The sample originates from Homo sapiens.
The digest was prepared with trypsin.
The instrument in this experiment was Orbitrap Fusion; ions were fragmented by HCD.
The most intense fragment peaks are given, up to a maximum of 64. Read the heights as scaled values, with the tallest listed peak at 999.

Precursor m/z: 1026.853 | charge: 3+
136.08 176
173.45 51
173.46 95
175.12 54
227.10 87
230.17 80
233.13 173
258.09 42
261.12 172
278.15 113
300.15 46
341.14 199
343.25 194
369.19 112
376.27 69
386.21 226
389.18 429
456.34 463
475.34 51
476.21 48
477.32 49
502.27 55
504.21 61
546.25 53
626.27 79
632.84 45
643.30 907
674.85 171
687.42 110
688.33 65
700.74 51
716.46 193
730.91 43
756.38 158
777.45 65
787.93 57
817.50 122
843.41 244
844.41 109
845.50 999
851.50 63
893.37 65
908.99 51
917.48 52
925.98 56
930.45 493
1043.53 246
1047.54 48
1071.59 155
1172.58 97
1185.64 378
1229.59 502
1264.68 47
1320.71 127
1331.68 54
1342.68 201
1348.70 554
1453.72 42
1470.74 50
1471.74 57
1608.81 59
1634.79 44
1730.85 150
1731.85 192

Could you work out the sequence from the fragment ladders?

With m/z 1026.853 and charge 3+, the precursor has a neutral mass of 3077.537 Da.

y series, C-terminal residue first, counted from water plus a proton (19.018):
y1 175.12: +156.10 = R
y? 386.21: +211.09 = possibly N + P
y? 546.25: +160.04 = C(+57.02)
y? 643.30: +97.05 = P
y? 756.38: +113.08 = L/I
y? 843.41: +87.03 = S
y? 930.45: +87.04 = S
y? 1043.53: +113.08 = L/I
y? 1172.58: +129.05 = E
y? 1229.59: +57.01 = G
y? 1342.68: +113.09 = L/I
y? 1470.74: +128.06 = Q
y? 1730.85: +260.11 = possibly L/I + M(+15.99), or P + Y
Last y ion to MH+: 1347.69 = a gap that this step does not resolve

b series (read from the N-terminus; start 1.007, a proton):
b1 343.25: +342.24 = L/I with the terminal +229.16
b2 456.34: +113.09 = L/I
b4 716.46: +260.12 = possibly L/I + M(+15.99), or P + Y
b5 845.50: +129.04 = E
b7 1071.59: +226.09 = possibly E + P
b8 1185.64: +114.05 = N
b9 1348.70: +163.06 = Y
b11 1608.81: +260.11 = possibly L/I + M(+15.99), or P + Y

Partial sequence: (tmt)-LL<260.12>E<226.09>NY<260.11>QLGELSSLPC(cam)<211.09>R. I and L are not distinguished.

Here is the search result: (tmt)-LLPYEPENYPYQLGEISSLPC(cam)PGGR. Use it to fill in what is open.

The gap of 260.12 is PY, calculated 260.116.
The gap of 226.09 is PE, calculated 226.095.
The gap of 260.11 is PY, calculated 260.116.
The gap of 211.09 is PGG, calculated 211.096.
Calculated mass 3077.537 Da; observed 3077.537 Da.

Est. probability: 99%
Matched peaks: 175.12 is y1, 386.21 is y4, 546.25 is y5, 643.30 is y6, 756.38 is y7, 843.41 is y8, 930.45 is y9, 1043.53 is y10, 1172.58 is y11, 1229.59 is y12, 1342.68 is y13, 1470.74 is y14, 1730.85 is y16, 343.25 is b1, 456.34 is b2, 716.46 is b4, 845.50 is b5, 1071.59 is b7, 1185.64 is b8, 1348.70 is b9, 1608.81 is b11, 369.19 is y4-NH3, 626.27 is y6-NH3, 1453.72 is y14-NH3, 1331.68 is b9-NH3, 817.50 is a5, 1320.71 is a9, 227.10 is int EP, 233.13 is int PY-CO, 258.09 is int PC(cam), 261.12 is int PY, 300.15 is int LGE, 341.14 is int PEN, 389.18 is int PYQ, 502.27 is int PYQL, 504.21 is int PENY, 688.33 is int PYQLGE, 136.08 is imm(Y), 230.17 is intact tag, 1471.74 is y14 isotope, 1731.85 is y16 isotope